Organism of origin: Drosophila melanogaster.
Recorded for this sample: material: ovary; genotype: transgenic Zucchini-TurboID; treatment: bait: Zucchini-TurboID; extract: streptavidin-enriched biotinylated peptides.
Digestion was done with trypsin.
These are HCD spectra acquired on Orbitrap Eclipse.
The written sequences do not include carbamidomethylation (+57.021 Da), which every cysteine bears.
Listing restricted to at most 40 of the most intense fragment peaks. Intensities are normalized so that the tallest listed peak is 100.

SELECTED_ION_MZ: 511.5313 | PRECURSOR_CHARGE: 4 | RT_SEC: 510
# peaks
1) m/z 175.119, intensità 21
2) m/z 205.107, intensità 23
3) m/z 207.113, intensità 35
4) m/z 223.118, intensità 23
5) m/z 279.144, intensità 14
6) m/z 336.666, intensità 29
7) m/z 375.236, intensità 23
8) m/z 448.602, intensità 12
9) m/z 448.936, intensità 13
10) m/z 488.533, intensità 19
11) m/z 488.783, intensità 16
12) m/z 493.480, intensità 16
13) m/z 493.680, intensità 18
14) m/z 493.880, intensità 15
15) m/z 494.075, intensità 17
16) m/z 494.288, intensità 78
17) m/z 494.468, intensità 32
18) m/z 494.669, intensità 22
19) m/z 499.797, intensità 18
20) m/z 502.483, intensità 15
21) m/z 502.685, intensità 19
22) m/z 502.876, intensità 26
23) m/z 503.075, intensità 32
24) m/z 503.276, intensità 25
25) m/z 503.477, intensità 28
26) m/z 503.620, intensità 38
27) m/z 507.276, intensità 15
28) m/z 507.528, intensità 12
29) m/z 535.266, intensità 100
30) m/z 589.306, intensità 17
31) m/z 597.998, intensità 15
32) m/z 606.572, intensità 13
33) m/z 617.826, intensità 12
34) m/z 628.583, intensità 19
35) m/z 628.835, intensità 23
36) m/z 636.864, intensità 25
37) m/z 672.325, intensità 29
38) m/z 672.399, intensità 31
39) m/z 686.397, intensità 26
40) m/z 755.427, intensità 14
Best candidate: SFGIRRNEKIAVHCTVR (confidence 90%)
Mods: only the fixed ones
Formula: C87H147N31O24S
Monoisotopic mass: 2042.0956 Da
Share of listed intensity explained: 36%
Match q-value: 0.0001
Taxon: Drosophila melanogaster
Order taken from the database: S1-A11, T15-V16
Fragment assignments: 175.119 -> y1; 207.113 -> a2; 336.666 -> y5++; 375.236 -> y3; 503.620 -> b13+++; 507.276 -> p-NH3++++; 507.528 -> p-NH3++++ 13C; 535.266 -> y4; 636.864 -> b11++; 672.325 -> y5; 686.397 -> b12++